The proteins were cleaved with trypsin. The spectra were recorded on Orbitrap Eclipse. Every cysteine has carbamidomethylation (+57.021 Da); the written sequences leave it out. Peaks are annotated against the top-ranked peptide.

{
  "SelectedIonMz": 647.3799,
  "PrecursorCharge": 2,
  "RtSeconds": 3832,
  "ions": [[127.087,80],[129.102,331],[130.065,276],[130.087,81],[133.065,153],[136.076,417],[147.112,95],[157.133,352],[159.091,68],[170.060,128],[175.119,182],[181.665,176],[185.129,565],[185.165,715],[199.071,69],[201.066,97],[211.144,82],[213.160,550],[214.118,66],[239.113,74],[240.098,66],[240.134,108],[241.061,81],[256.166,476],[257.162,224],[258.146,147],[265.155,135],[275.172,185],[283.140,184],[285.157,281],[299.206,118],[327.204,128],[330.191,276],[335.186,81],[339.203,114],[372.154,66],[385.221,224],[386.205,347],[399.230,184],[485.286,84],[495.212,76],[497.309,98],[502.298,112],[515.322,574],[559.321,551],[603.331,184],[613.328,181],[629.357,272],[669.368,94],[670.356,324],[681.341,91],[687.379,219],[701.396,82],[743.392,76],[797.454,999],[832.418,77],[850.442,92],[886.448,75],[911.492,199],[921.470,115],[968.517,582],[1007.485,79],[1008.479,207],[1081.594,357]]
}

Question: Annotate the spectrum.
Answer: 797.454 [y8+], 185.165 [a2+], 968.517 [y10+], 515.322 [y5+], 213.160 [b2+], 1081.594 [y11+], 129.102 [y1-H2O+], 285.157 [internal LGN], 629.357 [y6+], 911.492 [y9+], 399.230 [y8++], 283.140 [internal NPA], 497.309 [b5+], 147.112 [y1+], 130.087 [y1-NH3+]

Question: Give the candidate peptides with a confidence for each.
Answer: LVLGNPANPATVK
Match confidence: 0.99